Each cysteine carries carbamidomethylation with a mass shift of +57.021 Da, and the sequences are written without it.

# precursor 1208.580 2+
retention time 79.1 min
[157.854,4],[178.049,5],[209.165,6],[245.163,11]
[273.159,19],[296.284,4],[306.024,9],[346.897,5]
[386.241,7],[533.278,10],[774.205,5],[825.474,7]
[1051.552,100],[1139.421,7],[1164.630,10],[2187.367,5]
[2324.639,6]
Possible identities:
  [Delta:H(2)C(2)]-VFIM[Oxidation]DSCDELIPEYLNFIR: 40%
Marked peaks: y8 = 1051.552, y9 +I = 1164.630, b2 +[Delta:H(2)C(2)]-VF = 273.159, b3 +I = 386.241, b4 +M[Oxidation] = 533.278, b9 = 1139.421, a2 = 245.163

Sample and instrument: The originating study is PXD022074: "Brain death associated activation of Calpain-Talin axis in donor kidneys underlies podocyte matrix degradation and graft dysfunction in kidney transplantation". Origin (species): Homo sapiens. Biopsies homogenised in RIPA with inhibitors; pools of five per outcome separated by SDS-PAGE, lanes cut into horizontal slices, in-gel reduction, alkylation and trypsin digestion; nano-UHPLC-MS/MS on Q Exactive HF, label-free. Sample conditions: run type: fraction series; material: kidney cortex biopsy, pooled; fraction: gel slice 09. Digestion: trypsin. Measurements were performed with Q Exactive HF as the instrument.